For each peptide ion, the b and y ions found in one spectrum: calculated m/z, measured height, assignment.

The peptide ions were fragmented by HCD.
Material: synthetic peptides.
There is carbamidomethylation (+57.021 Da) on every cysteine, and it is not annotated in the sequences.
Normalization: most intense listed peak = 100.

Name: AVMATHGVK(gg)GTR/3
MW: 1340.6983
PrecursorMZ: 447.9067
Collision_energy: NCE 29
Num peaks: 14
171.113 17 b2
175.119 5 y1
333.188 6 y3
434.741 36 y7^2
485.265 23 y8^2
520.783 30 y9^2
575.326 8 y4
586.304 100 y10^2
635.838 6 y11^2
674.394 4 y5
731.416 35 y6
868.475 9 y7
969.522 4 y8
1040.560 2 y9

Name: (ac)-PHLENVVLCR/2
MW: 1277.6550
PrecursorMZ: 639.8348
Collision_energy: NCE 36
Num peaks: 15
175.119 45 y1
277.130 100 b2
335.150 8 y2
390.214 21 b3
448.234 7 y3
519.256 12 b4
547.302 11 y4
633.299 8 b5
646.370 9 y5
732.367 10 b6
760.413 26 y6
831.436 6 b7
889.456 52 y7
1002.540 56 y8
1139.599 24 y9

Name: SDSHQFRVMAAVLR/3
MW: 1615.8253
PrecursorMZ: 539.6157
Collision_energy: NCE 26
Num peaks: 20
175.119 17 y1
203.066 16 b2
288.203 3 y2
290.098 2 b3
387.271 8 y3
427.157 11 b4
429.696 19 b7^2
479.230 16 b8^2
529.346 30 y5
531.816 54 y9^2
544.751 14 b9^2
555.216 14 b5
580.269 11 b10^2
595.845 100 y10^2
615.788 16 b11^2
660.386 14 y6
664.374 40 y11^2
707.890 73 y12^2
759.455 6 y7
765.404 8 y13^2

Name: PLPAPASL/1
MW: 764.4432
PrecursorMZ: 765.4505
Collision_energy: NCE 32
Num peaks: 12
211.144 30 b2
219.134 6 y2
290.171 2 y3
308.197 15 b3
379.234 22 b4
387.224 100 y4
458.261 8 y5
476.287 2 b5
547.324 2 b6
555.314 57 y6
634.356 2 b7
668.398 7 y7